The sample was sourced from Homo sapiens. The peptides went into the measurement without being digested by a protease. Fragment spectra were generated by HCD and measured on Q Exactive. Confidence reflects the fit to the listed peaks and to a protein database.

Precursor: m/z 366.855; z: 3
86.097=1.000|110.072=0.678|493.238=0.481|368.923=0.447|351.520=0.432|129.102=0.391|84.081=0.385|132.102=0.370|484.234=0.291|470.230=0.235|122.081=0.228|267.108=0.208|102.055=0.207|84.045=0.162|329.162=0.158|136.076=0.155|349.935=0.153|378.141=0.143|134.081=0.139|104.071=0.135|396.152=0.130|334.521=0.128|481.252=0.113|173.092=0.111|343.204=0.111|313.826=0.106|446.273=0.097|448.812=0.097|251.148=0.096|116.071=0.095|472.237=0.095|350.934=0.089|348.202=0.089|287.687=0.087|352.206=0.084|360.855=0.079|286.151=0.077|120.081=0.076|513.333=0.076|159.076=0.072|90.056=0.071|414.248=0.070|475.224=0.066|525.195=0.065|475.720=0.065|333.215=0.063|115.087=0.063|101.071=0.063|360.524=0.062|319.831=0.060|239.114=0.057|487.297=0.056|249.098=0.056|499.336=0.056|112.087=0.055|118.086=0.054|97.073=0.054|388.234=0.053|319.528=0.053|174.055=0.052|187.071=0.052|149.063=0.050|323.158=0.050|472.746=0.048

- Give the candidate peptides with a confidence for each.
  * HEEEKRSAL: almost certain

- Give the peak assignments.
  132.102 = y1 +L, 446.273 = y4 +RSA, 287.687 = y5²⁺ +K, 352.206 = y6²⁺ +E, 481.252 = y8²⁺ +EE, 267.108 = b2 +HE, 396.152 = b3 +E, 525.195 = b4 +E, 484.234 = b8²⁺, 343.204 = y6-H2O²⁺, 249.098 = b2-H2O, 378.141 = b3-H2O, 475.224 = b8-H2O²⁺, 475.720 = b8-NH3²⁺, 239.114 = a2, 360.855 = p-H2O³⁺, 414.248 = internal-EKR, 84.045 = immonium E-H2O, 84.081 = immonium K-NH3, 86.097 = immonium L/I, 102.055 = immonium E, 110.072 = immonium H, 112.087 = immonium R-NH3